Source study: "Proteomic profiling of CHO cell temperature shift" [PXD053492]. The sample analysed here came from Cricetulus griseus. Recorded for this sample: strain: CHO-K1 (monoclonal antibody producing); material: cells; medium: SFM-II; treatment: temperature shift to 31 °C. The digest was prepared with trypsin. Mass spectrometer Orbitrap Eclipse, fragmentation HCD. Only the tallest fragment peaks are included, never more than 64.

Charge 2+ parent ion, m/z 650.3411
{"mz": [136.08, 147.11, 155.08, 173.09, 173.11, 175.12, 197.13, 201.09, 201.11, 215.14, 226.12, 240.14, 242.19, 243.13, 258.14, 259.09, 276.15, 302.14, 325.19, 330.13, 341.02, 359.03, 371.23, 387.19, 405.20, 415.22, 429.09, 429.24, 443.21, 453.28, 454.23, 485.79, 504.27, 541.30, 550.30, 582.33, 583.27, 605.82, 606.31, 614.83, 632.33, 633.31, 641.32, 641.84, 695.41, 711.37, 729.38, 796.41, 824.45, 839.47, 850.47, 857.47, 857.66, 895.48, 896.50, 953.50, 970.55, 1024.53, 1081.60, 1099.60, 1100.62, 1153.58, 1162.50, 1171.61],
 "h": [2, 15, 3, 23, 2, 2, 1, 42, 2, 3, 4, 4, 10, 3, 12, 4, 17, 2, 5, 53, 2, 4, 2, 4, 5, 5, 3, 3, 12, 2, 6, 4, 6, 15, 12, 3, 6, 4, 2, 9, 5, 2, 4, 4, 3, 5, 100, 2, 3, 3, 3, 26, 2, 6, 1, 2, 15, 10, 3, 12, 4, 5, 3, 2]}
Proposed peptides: {"AEELKPQVEEK": "secure, 99%"}
Formula: C56H94N14O21; Calculated monoisotopic mass: 1298.6718 Da; Error: -3.2 ppm; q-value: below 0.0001; Measured neutral mass: 1298.668 Da
Peak annotations:
y1: 147.11
a2: 173.09
b2: 201.09
int EL-CO: 215.14
int PQ: 226.12
int LK: 242.19
int EL: 243.13
y2-H2O: 258.14
int EE: 259.09
y2: 276.15
a3: 302.14
int PQV: 325.19
b3: 330.13
int ELK: 371.23
y3-H2O: 387.19
y3: 405.20
y7++: 429.24
b4: 443.21
int KPQV: 453.28
int PQVE: 454.23
y8++: 485.79
y4: 504.27
y9-H2O++: 541.30
y9++: 550.30
int PQVEE: 583.27
y10-H2O++: 605.82
y10-NH3++: 606.31
y10++: 614.83
y5: 632.33
p-NH3++: 641.84
y6-H2O: 711.37
y6: 729.38
b7: 796.41
y7-H2O: 839.47
y7: 857.47
b8: 895.48
y8: 970.55
b9: 1024.53
y9-H2O: 1081.60
y9: 1099.60
b10: 1153.58